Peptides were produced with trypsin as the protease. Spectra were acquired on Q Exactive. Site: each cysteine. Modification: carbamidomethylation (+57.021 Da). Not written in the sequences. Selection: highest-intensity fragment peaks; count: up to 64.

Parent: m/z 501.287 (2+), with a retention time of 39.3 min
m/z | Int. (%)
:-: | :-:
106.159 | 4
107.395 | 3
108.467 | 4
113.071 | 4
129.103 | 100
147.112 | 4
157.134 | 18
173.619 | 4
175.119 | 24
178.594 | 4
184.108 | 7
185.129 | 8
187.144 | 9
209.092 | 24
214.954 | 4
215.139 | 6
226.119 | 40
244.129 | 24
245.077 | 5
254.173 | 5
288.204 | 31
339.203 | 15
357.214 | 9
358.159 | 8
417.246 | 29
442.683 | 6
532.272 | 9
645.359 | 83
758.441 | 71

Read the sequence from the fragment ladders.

The uncharged mass of the precursor at m/z 501.287 (2+) is 1000.559 Da.

Start at 19.018 (water plus a proton) and follow the y series from the C-terminus:
y1 175.119: +156.101 = R
y2 288.204: +113.085 = L/I
y3 417.246: +129.042 = E
y4 532.272: +115.026 = D
y5 645.359: +113.087 = L/I
y6 758.441: +113.082 = L/I
Intact peptide (MH+) less the final y ion: 243.13 = a gap that could be D + K, or R + S

b ions, from the N-terminus, starting at a proton (1.007):
b2 244.129: +243.122 = a gap that could be D + K, or R + S
b3 357.214: +113.085 = L/I

The steps fix [gap 243.122]LLDELR, where a mass stands for residues that they leave open. L is written for L/I.

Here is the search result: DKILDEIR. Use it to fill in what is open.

The gap of 243.122 is DK, calculated 243.122.
Its calculated mass is 1000.555 Da, and the precursor gives 1000.559.

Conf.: 99%
Identified fragments: y1 175.119; b2-H2O 226.119; b2 244.129; int. DE 245.077; y2 288.204; b3-H2O 339.203; b3 357.214; int. LDE 358.159; y3 417.246; y4 532.272; y5 645.359; y6 758.441